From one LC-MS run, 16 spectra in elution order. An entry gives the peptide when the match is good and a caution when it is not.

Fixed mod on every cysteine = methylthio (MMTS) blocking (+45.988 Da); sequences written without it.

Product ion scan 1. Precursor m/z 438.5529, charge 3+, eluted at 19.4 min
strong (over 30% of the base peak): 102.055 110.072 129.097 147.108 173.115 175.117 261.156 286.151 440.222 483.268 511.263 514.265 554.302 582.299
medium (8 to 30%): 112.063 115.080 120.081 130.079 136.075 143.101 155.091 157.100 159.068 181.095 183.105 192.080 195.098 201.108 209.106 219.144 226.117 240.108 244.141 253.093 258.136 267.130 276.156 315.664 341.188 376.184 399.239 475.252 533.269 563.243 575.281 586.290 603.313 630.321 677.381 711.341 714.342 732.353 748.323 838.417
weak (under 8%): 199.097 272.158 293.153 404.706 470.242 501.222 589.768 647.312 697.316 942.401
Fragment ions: y2 261.16, y3 376.18, y4 475.25, y5 603.31, y6 732.35, b2 286.15, b4 440.22, b5 511.26, b6 582.30, b7 711.34, y5-H2O++ 293.15, y6-H2O 714.34, a5 483.27, a6 554.30, int(PGA) 226.12, imm. E 102.06
Leading candidate: REPGAAEQVDNK
Confidence: 99%
Mods: none; Bond coverage: 8 of 11

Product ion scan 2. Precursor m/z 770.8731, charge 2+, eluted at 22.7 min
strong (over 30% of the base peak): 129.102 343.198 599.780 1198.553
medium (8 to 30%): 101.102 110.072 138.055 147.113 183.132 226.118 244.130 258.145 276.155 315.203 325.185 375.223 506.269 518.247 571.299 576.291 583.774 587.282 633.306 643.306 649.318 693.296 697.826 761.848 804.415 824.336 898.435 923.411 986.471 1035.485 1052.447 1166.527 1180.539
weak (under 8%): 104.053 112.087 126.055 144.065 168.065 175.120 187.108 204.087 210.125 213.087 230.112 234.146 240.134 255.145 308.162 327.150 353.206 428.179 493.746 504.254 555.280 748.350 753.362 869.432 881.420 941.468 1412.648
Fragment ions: y1 147.11, y2 276.16, y3 375.22, y4 506.27, y8 986.47, y8++ 493.75, y10 1198.55, y10++ 599.78, y11++ 649.32, y12 1412.65, b2 244.13, b3 343.20, b5 555.28, b8 898.44, b9 1035.49, b9++ 518.25, b10 1166.53, b10++ 583.77, b11++ 633.31, b12++ 697.83, y1-H2O 129.10, y2-H2O 258.15, y6-H2O 753.36, y7-H2O 881.42, y10-H2O 1180.54, b2-H2O 226.12, b3-H2O 325.19, a3 315.20, int(PD) 213.09, int(PDSQ) 428.18, int(PDSQQH) 693.30, imm. M 104.05, imm. H 110.07
Leading candidate: KDVPDSQQHMVEK
Confidence: 99%
Mods: none; Bond coverage: 9 of 12

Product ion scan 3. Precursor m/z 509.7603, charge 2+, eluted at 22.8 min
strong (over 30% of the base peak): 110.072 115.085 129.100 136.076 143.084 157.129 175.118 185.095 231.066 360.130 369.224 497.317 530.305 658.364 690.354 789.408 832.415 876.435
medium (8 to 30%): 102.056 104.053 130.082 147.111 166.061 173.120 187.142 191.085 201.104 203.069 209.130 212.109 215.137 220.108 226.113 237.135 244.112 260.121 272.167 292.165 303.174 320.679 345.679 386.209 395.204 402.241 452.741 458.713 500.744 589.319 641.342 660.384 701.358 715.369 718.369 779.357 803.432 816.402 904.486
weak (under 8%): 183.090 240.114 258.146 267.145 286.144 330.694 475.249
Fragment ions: y1 175.12, y2 303.17, y3 402.24, y4 530.31, y5 658.36, y6 789.41, y6++ 395.20, y7 876.44, y5-NH3 641.34, a2 115.09, parent-H2O++ 500.74, imm. M 104.05
Leading candidate: AASMQQVQR
Confidence: 99%
Mods: none; Bond coverage: 7 of 8

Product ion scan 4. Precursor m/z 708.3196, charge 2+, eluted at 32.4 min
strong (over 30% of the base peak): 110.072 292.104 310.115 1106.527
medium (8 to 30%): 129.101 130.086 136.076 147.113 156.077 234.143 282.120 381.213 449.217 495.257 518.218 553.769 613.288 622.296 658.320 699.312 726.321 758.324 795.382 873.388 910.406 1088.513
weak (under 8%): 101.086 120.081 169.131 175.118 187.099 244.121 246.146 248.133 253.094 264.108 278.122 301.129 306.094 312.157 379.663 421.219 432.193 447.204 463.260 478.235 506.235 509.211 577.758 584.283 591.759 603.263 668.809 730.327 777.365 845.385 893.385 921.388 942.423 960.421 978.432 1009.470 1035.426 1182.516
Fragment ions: y1 147.11, y2 234.14, y3 381.21, y4 495.26, y5 658.32, y6 795.38, y7 910.41, y8 1009.47, y9 1106.53, y9++ 553.77, y10++ 622.30, b3 310.12, b5 506.24, b7 758.32, b7++ 379.66, b8 921.39, b9 1035.43, b9++ 518.22, b10++ 591.76, y1-H2O 129.10, y1-NH3 130.09, y4-NH3 478.24, y6-H2O 777.37, y7-NH3 893.39, y9-H2O 1088.51, y10-H2O++ 613.29, b3-H2O 292.10, b9-H2O++ 509.21, a3 282.12, a7 730.33, parent-H2O++ 699.31, int(DH) 253.09, int(HY) 301.13, int(PVD) 312.16, int(DHPV) 449.22, int(PVDHYN) 726.32, imm. H 110.07, imm. F 120.08, imm. Y 136.08
Leading candidate: GDHPVDHYNFSK
Confidence: 99%
Mods: none; Bond coverage: 10 of 11

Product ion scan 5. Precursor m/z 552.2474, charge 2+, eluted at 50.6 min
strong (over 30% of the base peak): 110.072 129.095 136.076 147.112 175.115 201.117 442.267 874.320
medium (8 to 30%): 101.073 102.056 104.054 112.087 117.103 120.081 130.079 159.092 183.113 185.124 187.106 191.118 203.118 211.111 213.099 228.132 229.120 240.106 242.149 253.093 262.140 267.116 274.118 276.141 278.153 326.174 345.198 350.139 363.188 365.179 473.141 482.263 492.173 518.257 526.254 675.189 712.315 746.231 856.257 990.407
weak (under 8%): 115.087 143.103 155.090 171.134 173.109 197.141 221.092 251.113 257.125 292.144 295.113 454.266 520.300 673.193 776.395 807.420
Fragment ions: y1 147.11, y2 262.14, y3 363.19, y4 526.25, y6 712.32, y8 990.41, b2 229.12, b2-H2O 211.11, imm. E 102.06, imm. Y 136.08
Leading candidate: LDYGEYTDK
Confidence: 99%
Mods: none; Bond coverage: 7 of 8

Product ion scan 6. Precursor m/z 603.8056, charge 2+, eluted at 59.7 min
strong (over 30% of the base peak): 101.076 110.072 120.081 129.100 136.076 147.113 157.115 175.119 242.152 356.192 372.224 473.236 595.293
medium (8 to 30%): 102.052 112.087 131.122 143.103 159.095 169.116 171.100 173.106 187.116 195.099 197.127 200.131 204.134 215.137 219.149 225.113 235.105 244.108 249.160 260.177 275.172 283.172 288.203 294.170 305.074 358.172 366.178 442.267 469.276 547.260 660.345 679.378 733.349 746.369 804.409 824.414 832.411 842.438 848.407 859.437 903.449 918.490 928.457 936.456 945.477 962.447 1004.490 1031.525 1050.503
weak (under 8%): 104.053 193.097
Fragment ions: y1 175.12, y5 660.35, y7 936.46, y8 1050.50, b4 547.26, b5 733.35, b6 832.41, b7 903.45, y3-NH3 358.17, parent-NH3++ 595.29, imm. R-NH3 112.09, imm. F 120.08
Leading candidate: RNFEWVAER
Confidence: 99%
Mods: none; Bond coverage: 7 of 8

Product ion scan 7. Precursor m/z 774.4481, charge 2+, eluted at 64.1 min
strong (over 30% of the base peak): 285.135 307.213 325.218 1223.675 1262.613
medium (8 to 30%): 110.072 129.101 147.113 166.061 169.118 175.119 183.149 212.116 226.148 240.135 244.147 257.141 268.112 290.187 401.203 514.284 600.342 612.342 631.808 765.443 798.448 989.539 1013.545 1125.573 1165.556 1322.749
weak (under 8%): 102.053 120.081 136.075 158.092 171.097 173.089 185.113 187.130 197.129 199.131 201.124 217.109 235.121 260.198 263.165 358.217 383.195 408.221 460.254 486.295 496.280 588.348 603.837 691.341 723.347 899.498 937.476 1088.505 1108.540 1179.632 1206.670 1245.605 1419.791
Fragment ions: y1 175.12, y7 798.45, y8 899.50, y9 1013.55, y11 1223.68, y11++ 612.34, y12 1322.75, y13 1419.79, b3 325.22, y1-NH3 158.09, y11-NH3 1206.67, y11-NH3++ 603.84, b3-H2O 307.21, parent-H2O++ 765.44
Leading candidate: KPVPLNTPGELQVR
Confidence: 99%
Mods: none; Bond coverage: 7 of 13

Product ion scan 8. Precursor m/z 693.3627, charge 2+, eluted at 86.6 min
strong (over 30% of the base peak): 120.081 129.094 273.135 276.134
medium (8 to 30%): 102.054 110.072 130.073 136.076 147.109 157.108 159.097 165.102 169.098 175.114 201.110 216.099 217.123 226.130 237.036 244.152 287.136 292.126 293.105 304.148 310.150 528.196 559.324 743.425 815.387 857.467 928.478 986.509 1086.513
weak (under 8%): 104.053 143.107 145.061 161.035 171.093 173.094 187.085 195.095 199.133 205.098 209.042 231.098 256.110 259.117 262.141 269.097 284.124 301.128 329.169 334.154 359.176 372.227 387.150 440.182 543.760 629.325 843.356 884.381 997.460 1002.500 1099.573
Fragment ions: y6 743.43, y7 857.47, y8 986.51, b2 145.06, b3 216.10, b4 287.14, y1-H2O 157.11, imm. E 102.05, imm. M 104.05
Leading candidate: SGAALENPMLLNR
Confidence: 90%
Mods: none; Bond coverage: 6 of 12
Probably mixed in: IMNVIGEPIDER, 2+, precursor 693.36. Ions: b3 359.18, y5 629.33, y7 815.39, y8 928.48

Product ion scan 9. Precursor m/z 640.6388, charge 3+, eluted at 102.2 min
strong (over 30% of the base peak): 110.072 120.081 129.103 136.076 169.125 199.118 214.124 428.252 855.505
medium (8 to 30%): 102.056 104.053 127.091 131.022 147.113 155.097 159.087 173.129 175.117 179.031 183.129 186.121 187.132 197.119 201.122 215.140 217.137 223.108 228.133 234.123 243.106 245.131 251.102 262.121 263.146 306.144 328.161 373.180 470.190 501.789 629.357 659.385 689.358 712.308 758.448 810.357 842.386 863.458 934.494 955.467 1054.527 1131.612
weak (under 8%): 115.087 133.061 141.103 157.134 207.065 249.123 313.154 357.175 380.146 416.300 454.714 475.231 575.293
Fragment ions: y1 175.12, y3 416.30, y5 659.39, y6 758.45, y7 855.51, y7++ 428.25, y8++ 501.79, y9 1131.61, a2 179.03, int(NEI) 357.18, int(PENE) 470.19, int(PENEIE) 712.31, imm. E 102.06, imm. F 120.08
Leading candidate: GCPENEIEFPVNEIKR
Confidence: 90%
Mods: only the fixed ones; Bond coverage: 7 of 15

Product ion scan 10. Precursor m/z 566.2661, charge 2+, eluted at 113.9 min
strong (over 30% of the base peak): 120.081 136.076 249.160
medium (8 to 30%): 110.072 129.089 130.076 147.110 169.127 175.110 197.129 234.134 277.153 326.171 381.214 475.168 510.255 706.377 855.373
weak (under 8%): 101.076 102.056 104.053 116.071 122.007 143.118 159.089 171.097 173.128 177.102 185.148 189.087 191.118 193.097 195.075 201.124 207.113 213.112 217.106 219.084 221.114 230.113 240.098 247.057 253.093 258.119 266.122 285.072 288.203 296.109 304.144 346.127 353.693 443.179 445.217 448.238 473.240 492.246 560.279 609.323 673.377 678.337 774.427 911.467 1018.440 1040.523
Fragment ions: y3 381.21, y4 510.26, y5 609.32, y6 706.38, y6++ 353.69, y7 855.37, y8 1018.44, b2 277.15, y4-H2O 492.25, a2 249.16, int(PV) 197.13, int(CP) 247.06, int(PVE) 326.17, int(CPV) 346.13, int(PVEF) 473.24, int(CPVE) 475.17, imm. E 102.06, imm. F 120.08, imm. Y 136.08
Leading candidate: LYCPVEFSK
Confidence: 99%
Mods: only the fixed ones; Bond coverage: 6 of 8

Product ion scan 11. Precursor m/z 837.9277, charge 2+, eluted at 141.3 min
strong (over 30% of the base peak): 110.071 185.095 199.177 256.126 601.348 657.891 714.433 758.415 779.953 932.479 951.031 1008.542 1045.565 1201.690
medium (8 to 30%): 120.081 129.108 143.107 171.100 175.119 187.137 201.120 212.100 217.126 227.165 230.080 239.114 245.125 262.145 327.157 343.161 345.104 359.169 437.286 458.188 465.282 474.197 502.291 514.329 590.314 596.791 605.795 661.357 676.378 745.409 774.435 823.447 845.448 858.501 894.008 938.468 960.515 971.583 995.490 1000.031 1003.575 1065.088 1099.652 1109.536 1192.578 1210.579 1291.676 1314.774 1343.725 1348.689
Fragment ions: y6 661.36, y7 774.44, y8 960.52, y11 1291.68, y12 1348.69, b2 185.10, b3 256.13, imm. F 120.08
Leading candidate: [Acetyl]-AAAAGPSFWLGNETLK
Confidence: 90%
Mods: acetylation on the N-terminus; Bond coverage: 7 of 15
Probably mixed in: GLGTDEGAIIEVLTQR, 2+, precursor 836.45. Ions: y1 175.12, y7 858.50, y8 971.58, y10 1099.65, y12 1343.73

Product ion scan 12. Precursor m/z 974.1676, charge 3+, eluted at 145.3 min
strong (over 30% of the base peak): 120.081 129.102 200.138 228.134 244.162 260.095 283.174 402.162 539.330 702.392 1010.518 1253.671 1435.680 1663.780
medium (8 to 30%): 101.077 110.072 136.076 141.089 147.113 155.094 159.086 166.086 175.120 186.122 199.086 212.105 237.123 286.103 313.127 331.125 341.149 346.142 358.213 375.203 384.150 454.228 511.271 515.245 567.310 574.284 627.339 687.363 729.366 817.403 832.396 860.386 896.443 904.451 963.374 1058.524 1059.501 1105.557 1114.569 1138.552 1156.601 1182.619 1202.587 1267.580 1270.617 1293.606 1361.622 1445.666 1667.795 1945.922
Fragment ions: y1 147.11, y2 244.16, y6 574.28, y7 687.36, y12 1156.60, y13 1253.67, y13++ 627.34, b2 228.13, b3 375.20, b10 1270.62, b14 1667.80, y1-H2O 129.10, b9-NH3 1138.55, a2 200.14, int(GGTD) 331.13, int(PGGEL) 454.23, int(PGGELL) 567.31, imm. F 120.08, imm. Y 136.08
Leading candidate: NIFSFYLNRDPTAQPGGELLLGGTDPK
Confidence: 90%
Mods: none; Bond coverage: 9 of 26

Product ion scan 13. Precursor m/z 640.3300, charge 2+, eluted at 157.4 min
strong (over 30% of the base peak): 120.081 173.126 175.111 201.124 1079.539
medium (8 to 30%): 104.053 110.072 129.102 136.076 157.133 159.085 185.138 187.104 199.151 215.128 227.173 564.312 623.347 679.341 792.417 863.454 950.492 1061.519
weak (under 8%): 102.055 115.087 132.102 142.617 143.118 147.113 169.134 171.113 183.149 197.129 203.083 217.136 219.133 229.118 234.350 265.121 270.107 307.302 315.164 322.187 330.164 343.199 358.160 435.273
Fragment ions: y2 322.19, y3 435.27, y4 564.31, y5 679.34, y6 792.42, y7 863.45, y8 950.49, y9 1079.54, b2 201.12, b3 330.16, y9-H2O 1061.52, a2 173.13, int(LD) 229.12, int(LDE) 358.16, imm. E 102.06, imm. F 120.08
Leading candidate: SIESALDELFR
Confidence: 99%
Mods: none; Bond coverage: 8 of 10

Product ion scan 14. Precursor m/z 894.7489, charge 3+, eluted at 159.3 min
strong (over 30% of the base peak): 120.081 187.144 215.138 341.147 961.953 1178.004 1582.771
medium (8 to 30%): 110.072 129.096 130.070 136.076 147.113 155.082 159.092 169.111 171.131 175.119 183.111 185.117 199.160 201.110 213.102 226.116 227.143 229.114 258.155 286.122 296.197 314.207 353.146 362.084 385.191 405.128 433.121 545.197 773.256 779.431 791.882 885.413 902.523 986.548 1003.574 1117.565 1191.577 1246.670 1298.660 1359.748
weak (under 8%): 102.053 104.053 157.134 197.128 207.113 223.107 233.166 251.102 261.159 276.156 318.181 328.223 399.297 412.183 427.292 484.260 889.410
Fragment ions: y1 147.11, y2 276.16, y6 779.43, y13 1582.77, y13++ 791.88, y16++ 961.95, y20++ 1178.00, b2 215.14, b3 328.22, y2-NH3++ 130.07, b2-H2O 197.13, a2 187.14, int(PQD) 341.15, int(PDC) 362.08, int(APQD) 412.18, int(PDCA) 433.12, imm. F 120.08
Leading candidate: TLIPDCAPQDPESFEDVFKDIEK
Confidence: 90%
Mods: only the fixed ones; Bond coverage: 7 of 22

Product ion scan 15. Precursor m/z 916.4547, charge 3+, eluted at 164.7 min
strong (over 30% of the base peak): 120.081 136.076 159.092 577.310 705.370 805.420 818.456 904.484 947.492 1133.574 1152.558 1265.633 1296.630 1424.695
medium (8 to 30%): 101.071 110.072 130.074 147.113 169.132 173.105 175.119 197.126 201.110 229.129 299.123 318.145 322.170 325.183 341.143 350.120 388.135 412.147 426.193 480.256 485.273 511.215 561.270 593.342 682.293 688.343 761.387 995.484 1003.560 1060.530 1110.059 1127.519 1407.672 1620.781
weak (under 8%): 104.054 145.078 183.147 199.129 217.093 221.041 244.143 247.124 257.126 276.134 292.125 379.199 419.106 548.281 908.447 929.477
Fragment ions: y1 175.12, y4 480.26, y5 577.31, y6 705.37, y7 818.46, y8 947.49, y9 1133.57, y10 1296.63, y11 1424.70, b11 1127.52, y6-NH3 688.34, y8-H2O 929.48, y11-NH3 1407.67, b3-H2O 318.15, b6-H2O 561.27, b8-H2O 761.39, b9-H2O 908.45, b10-H2O 995.48, int(PV-CO) 169.13, int(PV) 197.13, imm. Q 101.07, imm. F 120.08, imm. Y 136.08, imm. W 159.09
Leading candidate: ATYSGVSLFSNPVQYWEIQPSAFR
Confidence: 90%
Mods: none; Bond coverage: 10 of 23

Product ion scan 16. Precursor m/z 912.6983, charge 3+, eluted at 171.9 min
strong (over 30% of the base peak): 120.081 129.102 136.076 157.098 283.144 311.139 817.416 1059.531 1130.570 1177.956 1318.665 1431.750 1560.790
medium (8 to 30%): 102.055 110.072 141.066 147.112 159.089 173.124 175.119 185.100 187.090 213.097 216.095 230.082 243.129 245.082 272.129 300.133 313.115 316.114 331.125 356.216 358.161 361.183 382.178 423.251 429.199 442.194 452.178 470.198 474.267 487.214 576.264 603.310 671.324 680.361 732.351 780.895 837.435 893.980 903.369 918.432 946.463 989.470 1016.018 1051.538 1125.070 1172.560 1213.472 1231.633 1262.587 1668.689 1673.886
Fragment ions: y1 175.12, y3 361.18, y4 474.27, y5 603.31, y6 732.35, y7 918.43, y8 989.47, y11 1262.59, y14 1668.69, y15++ 903.37, y19++ 1177.96, y20++ 1213.47, b2 311.14, b3 382.18, a2 283.14, int(EELG) 429.20, imm. E 102.06, imm. H 110.07, imm. F 120.08, imm. Y 136.08, imm. W 159.09
Leading candidate: FYAPW[Oxidation]CTHCQEMAAAWEELGER
Confidence: 70%
Could also be: FYAPWCTHCQEM[Oxidation]AAAWEELGER (10%); FYAP[Oxidation]WCTHCQEMAAAWEELGER (10%)
Probably mixed in: GVDNTFADELIELSTALEHQEYIK, 3+, precursor 912.45. Ions: y1 147.11, b2 157.10, b5 487.21, y5 680.36, y6 817.42, y7 946.46, y10 1231.63, y11 1318.67, y12 1431.75, y13 1560.79, y14 1673.89

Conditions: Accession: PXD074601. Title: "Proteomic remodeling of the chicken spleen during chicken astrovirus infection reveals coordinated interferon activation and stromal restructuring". Sample source (organism): Gallus gallus. Recorded for this sample: strain: specific-pathogen-free White Leghorn; material: spleen; time: 4 days post-infection. The proteins were cleaved with trypsin. Acquisition instrument: Q Exactive.